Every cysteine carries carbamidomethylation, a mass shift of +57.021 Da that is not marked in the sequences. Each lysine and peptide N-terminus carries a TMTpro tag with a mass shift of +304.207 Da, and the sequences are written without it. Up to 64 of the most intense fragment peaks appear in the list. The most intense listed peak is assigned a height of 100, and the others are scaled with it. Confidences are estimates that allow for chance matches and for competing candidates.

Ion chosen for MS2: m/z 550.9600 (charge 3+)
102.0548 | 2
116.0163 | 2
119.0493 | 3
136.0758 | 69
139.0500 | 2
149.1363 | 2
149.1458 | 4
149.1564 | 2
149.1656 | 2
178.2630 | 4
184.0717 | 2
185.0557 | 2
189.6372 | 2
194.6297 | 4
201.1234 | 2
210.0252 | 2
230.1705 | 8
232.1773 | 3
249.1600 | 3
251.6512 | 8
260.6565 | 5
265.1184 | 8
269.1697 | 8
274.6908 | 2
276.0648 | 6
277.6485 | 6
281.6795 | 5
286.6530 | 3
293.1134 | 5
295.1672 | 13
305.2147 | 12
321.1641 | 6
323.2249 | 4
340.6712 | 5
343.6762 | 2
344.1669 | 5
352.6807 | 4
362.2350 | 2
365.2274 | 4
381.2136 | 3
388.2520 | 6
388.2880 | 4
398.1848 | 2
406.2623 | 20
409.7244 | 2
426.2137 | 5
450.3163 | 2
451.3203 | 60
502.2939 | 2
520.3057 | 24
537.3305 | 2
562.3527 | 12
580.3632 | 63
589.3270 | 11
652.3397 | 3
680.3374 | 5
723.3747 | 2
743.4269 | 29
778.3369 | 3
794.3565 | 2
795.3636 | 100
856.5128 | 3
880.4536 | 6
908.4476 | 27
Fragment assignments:
ion	m/z
imm. E	102.05
imm. Y	136.08
internal-YE-CO	265.12
internal-CD	276.06
y2-H2O^2+	281.68
internal-YE	293.11
intact tag	305.21
b1	406.26
y1	451.32
b2-H2O	502.29
b2	520.31
y2-H2O	562.35
y2	580.36
a3	652.34
b3	680.34
y3	743.43
b4-NH3	778.34
b4	795.36
y4	856.51
a5	880.45
b5	908.45
Top candidate: TNCDLYEK, confident, 99%
PTMs: only the fixed ones | Formula: C59[13C]14H117N13[15N]4O23S | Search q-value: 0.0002 | Protein: Albumin (Alb, P07724) | Protein's organism: Mus musculus | Neutral mass: 1649.858 Da

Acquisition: Source species: Mus musculus. Experimental condition: material: heart. Protein cleavage by trypsin. How were the spectra acquired? On Orbitrap Fusion Lumos, using HCD.